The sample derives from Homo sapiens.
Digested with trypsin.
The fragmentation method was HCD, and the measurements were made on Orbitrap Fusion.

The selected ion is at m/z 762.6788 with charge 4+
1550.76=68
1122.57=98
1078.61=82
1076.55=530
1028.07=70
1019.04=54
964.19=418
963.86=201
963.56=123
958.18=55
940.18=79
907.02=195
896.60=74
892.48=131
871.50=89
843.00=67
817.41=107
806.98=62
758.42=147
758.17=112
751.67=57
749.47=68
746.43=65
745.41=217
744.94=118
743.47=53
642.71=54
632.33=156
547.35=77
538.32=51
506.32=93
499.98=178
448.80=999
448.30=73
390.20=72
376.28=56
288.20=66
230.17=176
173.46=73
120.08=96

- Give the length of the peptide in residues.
  A total of 17 residues.

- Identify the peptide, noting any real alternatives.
  1. [TMT6plex]-C[Carbamidomethyl]LELFTELAEDK[TMT6plex]EN[Deamidated]YK[TMT6plex]K[TMT6plex] (very high, 99%)

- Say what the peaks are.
  - immonium F, 120.08
- whole tag, 230.17
- y1, 376.28
- b1, 390.20
- y3^2+, 448.80
- y6^3+, 499.98
- y4^2+, 506.32
- y7^3+, 538.32
- b3, 632.33
- y10^3+, 642.71
- b4, 745.41
- y6^2+, 749.47
- prec-H2O^4+, 758.17
- prec-NH3^4+, 758.42
- y7^2+, 806.98
- y8^2+, 871.50
- b5, 892.48
- y3, 896.60
- y9^2+, 907.02
- y10^2+, 963.56
- b13^2+, 1019.04
- b14^2+, 1076.55
- y12^2+, 1078.61
- b7, 1122.57
- b11, 1550.76

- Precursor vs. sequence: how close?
  The theoretical value, m/z 762.6750, yields a relative error of +5.0 ppm.

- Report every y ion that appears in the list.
  y1, y3, y4, y6, y7, y8, y9, y10 and y12.